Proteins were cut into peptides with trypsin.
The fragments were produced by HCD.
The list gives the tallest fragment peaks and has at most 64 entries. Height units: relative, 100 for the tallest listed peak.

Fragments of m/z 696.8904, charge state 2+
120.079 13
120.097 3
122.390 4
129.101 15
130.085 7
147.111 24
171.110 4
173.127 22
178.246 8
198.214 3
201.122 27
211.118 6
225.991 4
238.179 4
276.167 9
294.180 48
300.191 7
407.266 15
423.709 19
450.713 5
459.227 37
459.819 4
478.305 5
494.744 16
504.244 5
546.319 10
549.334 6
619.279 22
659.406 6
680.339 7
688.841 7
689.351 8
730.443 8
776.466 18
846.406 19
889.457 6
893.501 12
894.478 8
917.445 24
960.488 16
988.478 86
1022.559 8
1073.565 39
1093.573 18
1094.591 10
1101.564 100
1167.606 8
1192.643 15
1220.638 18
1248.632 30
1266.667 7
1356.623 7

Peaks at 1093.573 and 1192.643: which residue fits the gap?
Measured gap 99.070 versus residue mass 99.068: a match to valine (V).

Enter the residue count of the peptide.
The peptide has 13 residues.

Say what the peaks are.
147.111 y1 +K, 546.319 y5, 659.406 y6 +I, 730.443 y7 +A, 893.501 y8 +Y, 1022.559 y9 +E, 1093.573 y10 +A, 1192.643 y11 +V, 201.122 b2 +TV, 300.191 b3 +V, 129.101 y1-H2O, 130.085 y1-NH3, 173.127 a2

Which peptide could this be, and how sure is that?
TVVAEYAIAQSLK (0.99)